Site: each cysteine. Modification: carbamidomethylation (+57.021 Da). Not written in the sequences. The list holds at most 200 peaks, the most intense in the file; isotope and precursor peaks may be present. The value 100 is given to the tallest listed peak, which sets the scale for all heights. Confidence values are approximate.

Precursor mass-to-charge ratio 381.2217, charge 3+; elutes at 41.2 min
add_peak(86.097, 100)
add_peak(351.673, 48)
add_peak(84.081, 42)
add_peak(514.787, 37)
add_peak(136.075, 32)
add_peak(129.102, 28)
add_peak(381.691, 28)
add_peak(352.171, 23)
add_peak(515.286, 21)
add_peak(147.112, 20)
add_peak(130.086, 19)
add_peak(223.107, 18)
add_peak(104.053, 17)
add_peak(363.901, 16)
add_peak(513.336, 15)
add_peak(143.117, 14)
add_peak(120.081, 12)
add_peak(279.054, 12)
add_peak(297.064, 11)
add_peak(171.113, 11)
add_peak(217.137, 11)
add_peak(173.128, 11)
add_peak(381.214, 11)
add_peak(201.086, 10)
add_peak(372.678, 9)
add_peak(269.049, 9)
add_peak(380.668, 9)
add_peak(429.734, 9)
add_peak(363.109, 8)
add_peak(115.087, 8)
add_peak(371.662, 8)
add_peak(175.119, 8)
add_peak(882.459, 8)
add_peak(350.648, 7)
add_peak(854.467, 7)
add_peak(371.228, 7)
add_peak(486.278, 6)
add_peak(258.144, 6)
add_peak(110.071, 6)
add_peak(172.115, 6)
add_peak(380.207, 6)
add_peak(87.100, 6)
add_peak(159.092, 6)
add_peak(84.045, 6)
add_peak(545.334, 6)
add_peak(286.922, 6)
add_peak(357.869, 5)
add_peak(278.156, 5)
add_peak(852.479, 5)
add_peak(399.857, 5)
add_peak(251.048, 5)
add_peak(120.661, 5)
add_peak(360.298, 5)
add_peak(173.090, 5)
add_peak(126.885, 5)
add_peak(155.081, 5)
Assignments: [(147.112, "y(1) +K"), (278.156, "y(2) +M"), (429.734, "y(8)++"), (486.278, "y(9)++ +I"), (514.787, "y(10)++ +G"), (171.113, "b(2) +IG"), (129.102, "y(1)-H2O"), (130.086, "y(1)-NH3"), (143.117, "a(2)"), (84.081, "immonium K-NH3"), (86.097, "immonium L/I"), (104.053, "immonium M"), (87.100, "immonium L/I isotope"), (515.286, "y(10)++ isotope")]
Top hit: IGIGRPVNGMK
Estimated confidence: confident, 99%
Other candidates: none in contention
Theoretical neutral mass: 1140.6437 Da | Intensity explained: 43% | Bond coverage: 5 of 10 | Source protein: Peptidyl-tRNA hydrolase (pth, A0ABN3ZKI4) | Position in protein: 131-141 | Taxon: Bacillus atrophaeus

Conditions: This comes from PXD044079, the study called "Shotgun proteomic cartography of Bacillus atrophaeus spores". The biological material was derived from Bacillus atrophaeus ATCC 9372. Proteins were cut into peptides with trypsin. These spectra were measured on Q Exactive HF.